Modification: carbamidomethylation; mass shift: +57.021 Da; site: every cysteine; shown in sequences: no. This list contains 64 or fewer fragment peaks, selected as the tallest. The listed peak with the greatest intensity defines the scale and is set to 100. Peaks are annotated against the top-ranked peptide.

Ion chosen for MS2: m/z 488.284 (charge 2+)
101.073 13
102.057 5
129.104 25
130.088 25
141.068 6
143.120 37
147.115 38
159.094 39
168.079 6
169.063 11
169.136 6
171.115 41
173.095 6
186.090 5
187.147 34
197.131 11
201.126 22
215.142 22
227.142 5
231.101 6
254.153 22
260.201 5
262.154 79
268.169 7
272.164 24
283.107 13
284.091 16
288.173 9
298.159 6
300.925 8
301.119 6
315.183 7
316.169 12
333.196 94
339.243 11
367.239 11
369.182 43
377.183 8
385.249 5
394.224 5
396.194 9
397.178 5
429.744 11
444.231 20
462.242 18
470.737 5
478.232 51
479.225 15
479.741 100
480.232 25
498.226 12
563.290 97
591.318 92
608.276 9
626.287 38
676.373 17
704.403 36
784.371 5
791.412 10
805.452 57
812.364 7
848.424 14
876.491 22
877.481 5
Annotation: 262.154 y2 | 377.183 y3 | 478.232 y4 | 591.318 y5 | 704.403 y6 | 805.452 y7 | 876.491 y8 | 171.115 b2 | 272.164 b3 | 385.249 b4 | 394.224 y7-H2O++ | 429.744 y8-H2O++ | 254.153 b3-H2O | 367.239 b4-H2O | 143.120 a2
Best match: VATLITDSR (very high)
PTMs: none
Formula: C41H74N12O15
Calculated monoisotopic mass: 974.5397 Da
Backbone bonds with an ion: 7 of 8
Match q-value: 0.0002
Protein match: HAD family phosphatase (RAK27_16300, A0AAW9K307)
Location: 67-75
Organism: Carnobacterium maltaromaticum
Order not fixed by the main ion series: S8-R9

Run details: Conditions of this sample: material: bacterial cells; medium: meat simulation medium; time: exponential growth phase. The protease here was trypsin. Spectra from Q Exactive HF-X, fragmentation method HCD.